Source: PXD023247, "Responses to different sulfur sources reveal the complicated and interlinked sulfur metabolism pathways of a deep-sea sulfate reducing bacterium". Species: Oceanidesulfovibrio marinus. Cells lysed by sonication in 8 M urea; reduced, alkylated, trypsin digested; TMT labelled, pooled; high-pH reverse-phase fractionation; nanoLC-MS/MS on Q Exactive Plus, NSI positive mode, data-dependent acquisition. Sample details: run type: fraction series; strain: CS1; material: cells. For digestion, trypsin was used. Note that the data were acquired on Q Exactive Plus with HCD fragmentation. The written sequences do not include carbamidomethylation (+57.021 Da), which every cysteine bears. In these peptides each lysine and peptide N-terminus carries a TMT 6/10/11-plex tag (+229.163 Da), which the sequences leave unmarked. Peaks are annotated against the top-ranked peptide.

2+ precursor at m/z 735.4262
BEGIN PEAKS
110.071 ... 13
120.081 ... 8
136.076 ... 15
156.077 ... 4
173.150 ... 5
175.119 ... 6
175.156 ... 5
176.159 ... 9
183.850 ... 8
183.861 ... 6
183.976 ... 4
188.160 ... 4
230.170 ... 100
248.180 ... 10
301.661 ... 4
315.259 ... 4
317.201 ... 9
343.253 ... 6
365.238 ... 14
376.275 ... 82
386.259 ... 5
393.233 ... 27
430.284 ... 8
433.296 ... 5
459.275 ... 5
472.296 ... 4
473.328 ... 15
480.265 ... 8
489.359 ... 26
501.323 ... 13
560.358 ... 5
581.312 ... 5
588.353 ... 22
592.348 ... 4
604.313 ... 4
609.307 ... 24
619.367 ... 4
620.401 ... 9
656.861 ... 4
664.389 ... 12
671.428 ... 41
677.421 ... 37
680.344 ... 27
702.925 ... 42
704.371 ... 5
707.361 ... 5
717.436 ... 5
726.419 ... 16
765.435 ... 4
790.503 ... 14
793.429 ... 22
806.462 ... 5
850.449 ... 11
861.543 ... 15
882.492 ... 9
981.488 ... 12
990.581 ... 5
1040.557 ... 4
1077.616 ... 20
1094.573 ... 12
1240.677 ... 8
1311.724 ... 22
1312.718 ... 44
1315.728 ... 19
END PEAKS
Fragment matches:
376.275 y1 +K
489.359 y2 +L
620.401 y3 +M
677.421 y4 +G
790.503 y5 +I
861.543 y6 +A
990.581 y7 +E
1077.616 y8 +S
393.233 b1 +Y
480.265 b2 +S
609.307 b3 +E
680.344 b4 +A
793.429 b5 +I
850.449 b6 +G
981.488 b7 +M
1094.573 b8 +L
365.238 a1
581.312 a3
765.435 a5
726.419 p-H2O^2
136.076 immonium Y
230.170 intact tag
Likeliest peptide: YSEAIGMLK (prob. 99%)
Calculated mass: 1468.8365 Da
Mass error: +0.9 ppm
Intensity explained: 54%